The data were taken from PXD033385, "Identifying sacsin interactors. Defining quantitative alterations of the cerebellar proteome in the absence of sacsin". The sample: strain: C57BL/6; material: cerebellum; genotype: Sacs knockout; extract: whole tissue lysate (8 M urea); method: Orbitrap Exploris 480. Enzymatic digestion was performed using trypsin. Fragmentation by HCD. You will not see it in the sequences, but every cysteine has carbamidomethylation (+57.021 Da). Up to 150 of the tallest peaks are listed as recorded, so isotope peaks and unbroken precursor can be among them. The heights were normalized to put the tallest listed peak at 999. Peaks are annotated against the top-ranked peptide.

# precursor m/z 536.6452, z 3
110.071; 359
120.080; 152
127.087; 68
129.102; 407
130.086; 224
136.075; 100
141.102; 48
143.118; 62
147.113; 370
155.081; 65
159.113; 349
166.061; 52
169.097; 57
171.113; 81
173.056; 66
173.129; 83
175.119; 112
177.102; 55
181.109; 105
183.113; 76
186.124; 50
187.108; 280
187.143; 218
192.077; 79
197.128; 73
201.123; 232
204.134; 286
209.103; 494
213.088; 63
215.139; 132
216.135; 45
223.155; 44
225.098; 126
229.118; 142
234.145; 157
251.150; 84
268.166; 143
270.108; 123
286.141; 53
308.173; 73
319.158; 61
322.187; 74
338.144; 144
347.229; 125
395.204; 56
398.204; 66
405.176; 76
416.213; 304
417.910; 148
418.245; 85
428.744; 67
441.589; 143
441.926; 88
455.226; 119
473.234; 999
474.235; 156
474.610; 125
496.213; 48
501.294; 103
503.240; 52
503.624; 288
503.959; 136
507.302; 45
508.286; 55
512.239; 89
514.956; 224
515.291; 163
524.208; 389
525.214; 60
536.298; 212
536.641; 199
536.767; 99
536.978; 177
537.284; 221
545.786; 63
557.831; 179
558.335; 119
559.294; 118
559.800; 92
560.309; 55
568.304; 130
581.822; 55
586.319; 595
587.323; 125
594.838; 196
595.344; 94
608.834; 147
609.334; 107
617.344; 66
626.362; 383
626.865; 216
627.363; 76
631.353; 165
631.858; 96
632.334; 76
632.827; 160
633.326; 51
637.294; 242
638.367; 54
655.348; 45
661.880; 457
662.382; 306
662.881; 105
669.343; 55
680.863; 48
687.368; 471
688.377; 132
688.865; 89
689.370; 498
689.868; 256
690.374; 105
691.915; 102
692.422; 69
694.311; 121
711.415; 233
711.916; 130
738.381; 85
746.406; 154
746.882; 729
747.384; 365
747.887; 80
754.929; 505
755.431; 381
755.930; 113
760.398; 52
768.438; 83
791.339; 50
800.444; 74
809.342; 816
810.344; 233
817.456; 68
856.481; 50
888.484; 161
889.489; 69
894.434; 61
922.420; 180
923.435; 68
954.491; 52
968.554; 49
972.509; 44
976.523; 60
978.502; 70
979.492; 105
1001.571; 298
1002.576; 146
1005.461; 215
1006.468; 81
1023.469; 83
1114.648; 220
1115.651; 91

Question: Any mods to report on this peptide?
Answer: None to report.

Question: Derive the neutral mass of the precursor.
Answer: 1606.914 Da, from (m/z − 1.00728) × 3.

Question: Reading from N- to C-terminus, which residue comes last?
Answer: K, lysine.

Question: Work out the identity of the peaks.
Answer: y1 +K 147.113, y2 +S 234.145, y3 +L 347.229, y7 817.456, y8 +A 888.484, y9 +L 1001.571, y9^2 501.294, y10 +L 1114.648, y10^2 557.831, y11^2 +H 626.362, y12^2 +A 661.880, y12^3 441.589, y13^2 +V 711.415, y13^3 474.610, y14^2 +S 754.929, y14^3 503.624, b2 +VS 187.108, b12^2 631.353, y1-H2O 129.102, y1-NH3 130.086, y2-H2O 216.135, b2-H2O 169.097, b3-H2O 268.166, a2 159.113, p^3 536.641, VAH internal 308.173, AHL internal 322.187, SVAH internal 395.204, imm H 110.071, y12^3+i 441.926, y14^3+i 503.959, p^3+i 536.978, y10^2+i 558.335, y11^2+i 626.865, y11^2+2i 627.363, b12^2+i 631.858, y12^2+i 662.382, y12^2+2i 662.881, y13^2+i 711.916, y14^2+i 755.431, y14^2+2i 755.930, y8+i 889.489, y9+i 1002.576, y10+i 1115.651

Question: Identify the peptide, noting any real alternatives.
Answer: VSVAHLLAARQDLSK
Estimated confidence: firm, 99%
Lower-ranked matches: none
Likely also present: AHEGEIGDLTLGPDGK (3+), giving y2 204.134, b2 209.103, b3 338.144, y4 416.213, y5 473.234, b5 524.208, y6 586.319, b6 637.294, y7 687.368, b7 694.311, b8 809.342, b9 922.420, b10 1023.469